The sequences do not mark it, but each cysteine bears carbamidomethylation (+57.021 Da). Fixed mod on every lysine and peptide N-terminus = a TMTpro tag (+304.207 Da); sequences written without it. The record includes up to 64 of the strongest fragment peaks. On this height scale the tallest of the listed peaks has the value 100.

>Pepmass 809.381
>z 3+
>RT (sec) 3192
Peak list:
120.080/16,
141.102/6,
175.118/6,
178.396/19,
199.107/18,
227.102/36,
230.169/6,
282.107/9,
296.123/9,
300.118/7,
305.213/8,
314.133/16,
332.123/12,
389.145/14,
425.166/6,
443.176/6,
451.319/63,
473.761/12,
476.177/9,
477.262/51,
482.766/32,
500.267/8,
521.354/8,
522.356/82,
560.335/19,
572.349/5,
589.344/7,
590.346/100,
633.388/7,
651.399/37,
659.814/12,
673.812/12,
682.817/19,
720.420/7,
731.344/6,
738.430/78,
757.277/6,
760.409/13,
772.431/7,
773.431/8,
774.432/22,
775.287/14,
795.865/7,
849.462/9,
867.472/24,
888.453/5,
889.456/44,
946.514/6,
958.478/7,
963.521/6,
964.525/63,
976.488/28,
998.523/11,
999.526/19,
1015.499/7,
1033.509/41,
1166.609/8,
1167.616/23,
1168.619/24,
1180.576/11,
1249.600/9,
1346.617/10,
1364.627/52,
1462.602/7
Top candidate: GDLPSDSGFS[Phospho]DPESEAK (0.99)
Modified residues: phosphorylation on S10; Elemental formula: C88[13C]14H159N20[15N]4O41P; Cleavages seen: 13 of 16; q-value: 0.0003; Source protein: Histone-lysine N-methyltransferase, H3 lysine-79 specific (DOT1L, Q8TEK3); Location: 1026-1042; Organism: Homo sapiens; Residues the ladder does not order: G1-D2, P4-S5, S10-D11
Explained peaks:
120.080 → imm F
199.107 → internal-PE-CO
227.102 → internal-PE
282.107 → internal-PSD-H2O
296.123 → internal-PES-H2O
300.118 → internal-PSD
305.213 → whole tag
314.133 → internal-PES
443.176 → internal-PESE
451.319 → y1+
473.761 → y6-H2O++
477.262 → b2+
482.766 → y6++
522.356 → y2+
590.346 → b3+
633.388 → y3-H2O+
651.399 → y3+
720.420 → y4-H2O+
738.430 → y4+
774.432 → b5+
849.462 → y5-H2O+
867.472 → y5+
889.456 → b6+
946.514 → y6-H2O+
958.478 → b7-H2O+
964.525 → y6+
976.488 → b7+
1015.499 → b8-H2O+
1033.509 → b8+
1180.576 → b9+
1249.600 → b10-H3PO4+
1364.627 → b11-H3PO4+
1462.602 → b11+

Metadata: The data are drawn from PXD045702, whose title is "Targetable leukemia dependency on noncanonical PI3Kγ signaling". Source species: Homo sapiens. Conditions of this sample: extract: phosphopeptide enrichment (Fe-NTA). Digested with trypsin. How were the spectra acquired? On Orbitrap Fusion Lumos, using HCD.